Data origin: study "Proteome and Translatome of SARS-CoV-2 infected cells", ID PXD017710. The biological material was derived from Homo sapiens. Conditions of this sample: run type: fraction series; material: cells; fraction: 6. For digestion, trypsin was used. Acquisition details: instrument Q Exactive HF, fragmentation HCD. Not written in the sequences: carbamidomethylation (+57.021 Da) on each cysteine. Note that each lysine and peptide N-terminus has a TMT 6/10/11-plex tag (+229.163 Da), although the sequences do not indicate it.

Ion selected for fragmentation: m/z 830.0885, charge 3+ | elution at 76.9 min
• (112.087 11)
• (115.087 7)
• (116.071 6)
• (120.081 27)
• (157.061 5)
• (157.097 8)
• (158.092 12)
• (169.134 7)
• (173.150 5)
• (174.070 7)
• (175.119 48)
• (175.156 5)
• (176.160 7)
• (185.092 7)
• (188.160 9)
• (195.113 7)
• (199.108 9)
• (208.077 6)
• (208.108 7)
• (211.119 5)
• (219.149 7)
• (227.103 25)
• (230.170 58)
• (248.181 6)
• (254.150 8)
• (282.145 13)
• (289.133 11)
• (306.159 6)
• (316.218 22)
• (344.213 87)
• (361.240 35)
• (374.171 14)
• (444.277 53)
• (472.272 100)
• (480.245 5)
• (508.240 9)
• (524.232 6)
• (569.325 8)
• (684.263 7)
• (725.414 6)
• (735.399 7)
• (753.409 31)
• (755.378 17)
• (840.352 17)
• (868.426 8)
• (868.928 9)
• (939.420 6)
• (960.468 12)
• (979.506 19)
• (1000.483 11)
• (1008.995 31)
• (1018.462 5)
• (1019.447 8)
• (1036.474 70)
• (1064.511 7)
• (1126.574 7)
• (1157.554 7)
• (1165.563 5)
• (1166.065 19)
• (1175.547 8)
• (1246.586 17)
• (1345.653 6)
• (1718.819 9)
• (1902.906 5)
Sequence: NQPPSPEFVARPVGVCSMMR (0.99)
PTMs: only the fixed ones
Molecular formula: C104[13C]4H175N30[15N]O30S3
Monoisotopic mass: 2487.2388 Da
Intensity explained: 85%
Protein's organism: Homo sapiens
Observed mass: 2487.244 Da
Stretches of unproven order: P4-S5, P6-E7, V9-R11, G14-V15, S17-M18
Fragment matches: imm(R-NH3) = 112.087; imm(F) = 120.081; internal VG = 157.097; y1-NH3+ = 158.092; y1+ = 175.119; internal PS = 185.092; internal PP = 195.113; internal PE-CO = 199.108; internal PE = 227.103; intact tag = 230.170; internal PVG = 254.150; internal PPS = 282.145; y2-NH3+ = 289.133; y2+ = 306.159; a1+ = 316.218; b1+ = 344.213; internal PEF = 374.171; a2+ = 444.277; b2+ = 472.272; internal PPSPE = 508.240; y4+ = 524.232; b3+ = 569.325; y5+ = 684.263; a5+ = 725.414; b5-H2O+ = 735.399; b5+ = 753.409; y13++ = 755.378; y7+ = 840.352; y15++ = 868.426; y15++ 13C = 868.928; y8+ = 939.420; y17++ = 960.468; b7+ = 979.506; y18-NH3++ = 1000.483; y18++ = 1008.995; y9-H2O+ = 1018.462; y9-NH3+ = 1019.447; y9+ = 1036.474; y19-NH3++ = 1064.511; b8+ = 1126.574; y10-NH3+ = 1175.547; y11-NH3+ = 1246.586; y12-NH3+ = 1345.653; y15-NH3+ = 1718.819; y17-NH3+ = 1902.906